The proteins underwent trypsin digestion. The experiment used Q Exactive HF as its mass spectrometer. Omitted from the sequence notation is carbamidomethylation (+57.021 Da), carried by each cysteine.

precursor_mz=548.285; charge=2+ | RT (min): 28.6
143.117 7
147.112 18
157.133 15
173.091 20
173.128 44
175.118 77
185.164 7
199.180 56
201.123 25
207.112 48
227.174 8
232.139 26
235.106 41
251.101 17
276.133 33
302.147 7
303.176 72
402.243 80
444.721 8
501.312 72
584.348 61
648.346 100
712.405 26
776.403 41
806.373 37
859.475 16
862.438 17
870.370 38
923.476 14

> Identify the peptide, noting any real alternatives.
ATFQM(+15.99)VVAGR
P(correct): 0.99

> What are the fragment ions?
173.091 b_2, 175.118 y_1, 232.139 y_2, 276.133 internal FQ, 302.147 b_3-18, 303.176 y_3, 402.243 y_4, 501.312 y_5, 584.348 y_6-64, 648.346 y_6, 712.405 y_7-64, 776.403 y_7, 859.475 y_8-64, 923.476 y_8